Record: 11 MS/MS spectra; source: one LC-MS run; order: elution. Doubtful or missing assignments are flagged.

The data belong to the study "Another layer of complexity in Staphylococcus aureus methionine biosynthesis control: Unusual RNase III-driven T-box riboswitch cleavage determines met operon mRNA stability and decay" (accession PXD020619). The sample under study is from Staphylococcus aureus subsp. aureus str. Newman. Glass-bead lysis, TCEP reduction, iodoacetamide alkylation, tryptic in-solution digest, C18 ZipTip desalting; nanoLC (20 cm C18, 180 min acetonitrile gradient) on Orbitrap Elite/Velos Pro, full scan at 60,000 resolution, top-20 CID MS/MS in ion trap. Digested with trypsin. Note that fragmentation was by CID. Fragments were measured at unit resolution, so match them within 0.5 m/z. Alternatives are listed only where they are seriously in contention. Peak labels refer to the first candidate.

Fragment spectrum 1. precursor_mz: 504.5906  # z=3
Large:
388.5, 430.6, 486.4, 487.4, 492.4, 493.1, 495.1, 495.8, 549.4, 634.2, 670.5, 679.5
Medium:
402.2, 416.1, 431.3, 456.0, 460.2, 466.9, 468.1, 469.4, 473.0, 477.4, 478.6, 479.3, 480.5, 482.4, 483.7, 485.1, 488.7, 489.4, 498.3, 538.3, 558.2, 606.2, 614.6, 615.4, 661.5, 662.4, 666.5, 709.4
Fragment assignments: -
Call: none found
Measured neutral mass: 1510.750 Da

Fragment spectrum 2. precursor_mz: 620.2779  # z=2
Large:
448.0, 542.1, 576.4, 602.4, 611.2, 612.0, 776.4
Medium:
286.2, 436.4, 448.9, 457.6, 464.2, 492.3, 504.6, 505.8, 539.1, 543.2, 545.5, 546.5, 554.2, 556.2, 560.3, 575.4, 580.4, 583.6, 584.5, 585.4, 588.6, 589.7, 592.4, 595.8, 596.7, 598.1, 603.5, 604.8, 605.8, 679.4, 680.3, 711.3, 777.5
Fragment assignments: -
Call: no reliable match
Measured neutral mass: 1238.541 Da

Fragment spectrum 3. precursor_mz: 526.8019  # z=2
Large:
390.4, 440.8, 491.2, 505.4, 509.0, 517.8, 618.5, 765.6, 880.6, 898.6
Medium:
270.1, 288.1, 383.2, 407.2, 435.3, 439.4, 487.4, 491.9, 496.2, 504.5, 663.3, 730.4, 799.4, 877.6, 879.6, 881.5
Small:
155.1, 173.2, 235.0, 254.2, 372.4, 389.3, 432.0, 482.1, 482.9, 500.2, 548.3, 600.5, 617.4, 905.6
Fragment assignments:
- y2 +VK[Label:13C(6)15N(2)], 254.2
- y3 +K[Label:13C(6)15N(2)], 390.4
- y4 +D, 505.4
- y5 +I, 618.5
- y6 +F, 765.6
- y7 +D, 880.6
- y7++, 440.8
- y8++ +T, 491.2
- b2 +AT, 173.2
- b3 +D, 288.1
- b4 +F, 435.3
- b5 +I, 548.3
- b6 +D, 663.3
- b7 +K[Label:13C(6)15N(2)], 799.4
- b8 +V, 898.6
- y3-H2O, 372.4
- y4-H2O, 487.4
- y5-H2O, 600.5
- b3-H2O, 270.1
- a4, 407.2
- p-H2O++, 517.8
Call: ATDFIDK[Label:13C(6)15N(2)]VK[Label:13C(6)15N(2)] 99%
PTMs: a heavy SILAC label on K7 and a heavy SILAC label on K9 | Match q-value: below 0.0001 | Species: Staphylococcus aureus | Measured neutral mass: 1051.589 Da

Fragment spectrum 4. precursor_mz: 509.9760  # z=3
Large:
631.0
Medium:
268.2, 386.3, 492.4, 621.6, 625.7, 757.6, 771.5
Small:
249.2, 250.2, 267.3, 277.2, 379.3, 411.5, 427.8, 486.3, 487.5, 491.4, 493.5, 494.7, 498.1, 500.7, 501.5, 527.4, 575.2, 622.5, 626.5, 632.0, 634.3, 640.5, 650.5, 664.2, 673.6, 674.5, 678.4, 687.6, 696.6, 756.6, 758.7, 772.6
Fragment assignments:
- y2 +LK[Label:13C(6)15N(2)], 268.2
- y5 +GSD, 527.4
- y6 +F, 674.5
- y7 +P, 771.5
- y7++, 386.3
- b4, 492.4
- b6 +EK[Label:13C(6)15N(2)], 757.6
- b11++, 631.0
- b12++ +L, 687.6
- y2-H2O, 250.2
- b4 iso1, 493.5
- b6 iso1, 758.7
- y7 iso1, 772.6
Call: R[Label:13C(6)15N(4)]LVIEK[Label:13C(6)15N(2)]PFGSDLK[Label:13C(6)15N(2)] 99%
PTMs: a heavy SILAC label on R1, a heavy SILAC label on K6 and a heavy SILAC label on K13 | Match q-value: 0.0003 | Species: Staphylococcus aureus | Measured neutral mass: 1526.906 Da

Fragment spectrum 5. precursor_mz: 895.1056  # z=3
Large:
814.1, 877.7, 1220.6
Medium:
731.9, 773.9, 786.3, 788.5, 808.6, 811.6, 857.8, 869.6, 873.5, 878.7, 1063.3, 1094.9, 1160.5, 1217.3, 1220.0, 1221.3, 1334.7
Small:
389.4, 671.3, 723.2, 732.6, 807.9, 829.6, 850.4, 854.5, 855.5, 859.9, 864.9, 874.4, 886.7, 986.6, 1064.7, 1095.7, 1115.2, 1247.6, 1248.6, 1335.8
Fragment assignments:
- y9, 1063.3
- y12 +TGI, 1334.7
- y23++, 1220.6
- y23+++, 814.1
- b6, 671.3
- b17++, 854.5
- y16++ or y24+++, 857.8
- y12 iso1, 1335.8
Call: IMPNTNAQVGHSVTGISFSNNFDPK[Label:13C(6)15N(2)] 90%
PTMs: a heavy SILAC label on K25 | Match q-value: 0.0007 | Species: Staphylococcus aureus | Measured neutral mass: 2682.295 Da

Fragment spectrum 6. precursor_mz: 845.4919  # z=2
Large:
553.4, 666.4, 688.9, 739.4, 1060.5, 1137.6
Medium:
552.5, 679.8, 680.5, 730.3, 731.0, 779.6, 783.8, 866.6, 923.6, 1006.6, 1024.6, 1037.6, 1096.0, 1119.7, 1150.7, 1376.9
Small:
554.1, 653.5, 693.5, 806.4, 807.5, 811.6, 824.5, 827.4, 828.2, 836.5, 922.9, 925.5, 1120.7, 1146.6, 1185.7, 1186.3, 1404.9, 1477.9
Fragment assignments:
- y5, 553.4
- y6 +L, 666.4
- y7 +I, 779.6
- y8 +S, 866.6
- y9 +G, 923.6
- y10 +N, 1037.6
- y11 +L, 1150.7
- y13 +PE, 1376.9
- y13++, 688.9
- b6, 653.5
- b8 +NG, 824.5
- b10 +SI, 1024.6
- b11 +L, 1137.6
- b14 +PGI, 1404.9
- b8-H2O, 806.4
- b10-H2O, 1006.6
- b11-H2O, 1119.7
- y14++ or a7, 739.4
- p-H2O++, 836.5
Call: VITPELNGSILPGITR[Label:13C(6)15N(4)] 99%
PTMs: a heavy SILAC label on R16 | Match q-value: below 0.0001 | Species: Staphylococcus aureus | Measured neutral mass: 1688.969 Da

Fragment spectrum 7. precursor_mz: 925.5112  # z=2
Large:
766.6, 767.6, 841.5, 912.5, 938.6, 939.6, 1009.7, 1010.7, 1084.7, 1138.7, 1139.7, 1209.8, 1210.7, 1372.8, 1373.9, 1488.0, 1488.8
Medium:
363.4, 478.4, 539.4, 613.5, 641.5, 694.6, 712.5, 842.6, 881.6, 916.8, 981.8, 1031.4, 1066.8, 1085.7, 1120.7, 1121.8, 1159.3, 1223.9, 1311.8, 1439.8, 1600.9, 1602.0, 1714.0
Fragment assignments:
- y5, 539.4
- y7 +NI, 766.6
- y8 +D, 881.6
- y9 +G, 938.6
- y10 +A, 1009.7
- y11 +E, 1138.7
- y12 +A, 1209.8
- y13 +Y, 1372.8
- y14 +D, 1488.0
- y15 +L, 1600.9
- y16 +L, 1714.0
- b3 +K[Label:13C(6)15N(2)]LL, 363.4
- b4 +D, 478.4
- b5 +Y, 641.5
- b6 +A, 712.5
- b7 +E, 841.5
- b8 +A, 912.5
- b10 +GD, 1084.7
- b12 +NI, 1311.8
- b14 +GA, 1439.8
- y11-H2O, 1120.7
- a5, 613.5
- p-H2O++, 916.8
- y7 iso1, 767.6
- b7 iso1, 842.6
- y9 iso1, 939.6
- y10 iso1, 1010.7
- b10 iso1, 1085.7
- y11-H2O iso1, 1121.8
- y11 iso1, 1139.7
- y12 iso1, 1210.7
- y13 iso1, 1373.9
- y14 iso1, 1488.8
- y15 iso1, 1602.0
Call: K[Label:13C(6)15N(2)]LLDYAEAGDNIGALLR[Label:13C(6)15N(4)] 99%
PTMs: a heavy SILAC label on K1 and a heavy SILAC label on R17 | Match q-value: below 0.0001 | Species: Staphylococcus aureus | Measured neutral mass: 1849.008 Da

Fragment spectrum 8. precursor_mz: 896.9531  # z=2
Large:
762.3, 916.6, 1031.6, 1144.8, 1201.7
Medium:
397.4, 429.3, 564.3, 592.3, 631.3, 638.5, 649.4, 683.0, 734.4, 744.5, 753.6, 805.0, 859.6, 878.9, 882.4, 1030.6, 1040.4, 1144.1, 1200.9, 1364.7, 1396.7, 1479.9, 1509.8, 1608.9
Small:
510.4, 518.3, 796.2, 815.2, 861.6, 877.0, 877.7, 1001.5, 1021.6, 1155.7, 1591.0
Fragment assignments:
- y3 +IVR[Label:13C(6)15N(4)], 397.4
- y4 +I, 510.4
- y5 +Q, 638.5
- y6 +D, 753.6
- y7 +Y, 916.6
- y8 +D, 1031.6
- y9 +I, 1144.8
- y10 +G, 1201.7
- y11 +Y, 1364.7
- y11++, 683.0
- y12 +D, 1479.9
- y13++ +E, 805.0
- y14++ +L, 861.6
- b4, 429.3
- b5 +Y, 592.3
- b6 +G, 649.4
- b7 +I, 762.3
- b9 +DY, 1040.4
- b10 +D, 1155.7
- b12 +QI, 1396.7
- b13 +I, 1509.8
- b6-H2O, 631.3
- b7-H2O, 744.5
- b8-H2O, 859.6
- a5, 564.3
- a7, 734.4
- y13 or b14, 1608.9
Call: ALEDYGIDYDQIIVR[Label:13C(6)15N(4)] 99%
PTMs: a heavy SILAC label on R15 | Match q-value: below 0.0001 | Species: Staphylococcus aureus | Measured neutral mass: 1791.892 Da

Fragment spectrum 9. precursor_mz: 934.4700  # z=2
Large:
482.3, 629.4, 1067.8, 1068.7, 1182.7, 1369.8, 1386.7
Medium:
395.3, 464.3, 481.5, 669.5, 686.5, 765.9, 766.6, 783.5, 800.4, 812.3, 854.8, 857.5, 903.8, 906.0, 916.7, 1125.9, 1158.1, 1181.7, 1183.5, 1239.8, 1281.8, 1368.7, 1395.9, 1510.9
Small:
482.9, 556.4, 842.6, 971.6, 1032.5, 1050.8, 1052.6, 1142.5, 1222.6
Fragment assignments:
- y4, 482.3
- y5 +F, 629.4
- y7 +DL, 857.5
- y8 +N, 971.6
- y9 +P, 1068.7
- y10 +N, 1182.7
- y11 +V, 1281.8
- y12 +N, 1395.9
- y13 +D, 1510.9
- b6, 686.5
- b7 +N, 800.4
- b11, 1239.8
- b12 +F, 1386.7
- y4-H2O, 464.3
- b6-NH3, 669.5
- b7-NH3, 783.5
- b11-NH3, 1222.6
- b12-H2O, 1368.7
- b12-NH3, 1369.8
- y10 iso1, 1183.5
Call: MILDNVNPNDLFPTEK[Label:13C(6)15N(2)] 99%
PTMs: a heavy SILAC label on K16 | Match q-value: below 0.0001 | Species: Staphylococcus aureus | Measured neutral mass: 1866.925 Da

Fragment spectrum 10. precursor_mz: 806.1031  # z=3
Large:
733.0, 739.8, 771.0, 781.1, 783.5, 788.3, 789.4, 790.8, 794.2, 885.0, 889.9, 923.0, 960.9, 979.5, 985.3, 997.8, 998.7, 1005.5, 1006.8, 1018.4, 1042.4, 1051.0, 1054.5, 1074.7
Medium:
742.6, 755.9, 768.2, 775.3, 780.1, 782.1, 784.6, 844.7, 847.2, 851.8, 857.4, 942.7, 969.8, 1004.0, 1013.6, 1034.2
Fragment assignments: -
Call: no peptide assigned
Measured neutral mass: 2415.287 Da

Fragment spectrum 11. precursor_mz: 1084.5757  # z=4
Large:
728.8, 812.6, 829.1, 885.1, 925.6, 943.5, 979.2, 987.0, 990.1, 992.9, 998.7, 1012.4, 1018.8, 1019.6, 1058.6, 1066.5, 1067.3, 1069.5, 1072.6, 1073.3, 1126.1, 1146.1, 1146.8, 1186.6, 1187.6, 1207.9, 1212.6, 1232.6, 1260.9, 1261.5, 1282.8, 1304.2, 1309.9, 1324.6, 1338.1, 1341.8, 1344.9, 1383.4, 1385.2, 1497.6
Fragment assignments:
- y6, 812.6
- y7 +L, 925.6
- y8 +F, 1072.6
- y9 +D, 1187.6
- b21++, 1146.1
- b24++ +PET, 1309.9
- b25++ +F, 1383.4
- b27+++ +NL, 998.7
- b34+++, 1260.9
- b19-H2O++, 1018.8
Call: YGLSNIVVHAPYIINIANTTK[Label:13C(6)15N(2)]PETFNLGVDFLQQEIER[Label:13C(6)15N(4)] 90%
PTMs: a heavy SILAC label on K21 and a heavy SILAC label on R38 | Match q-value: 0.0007 | Species: Staphylococcus aureus | Measured neutral mass: 4334.274 Da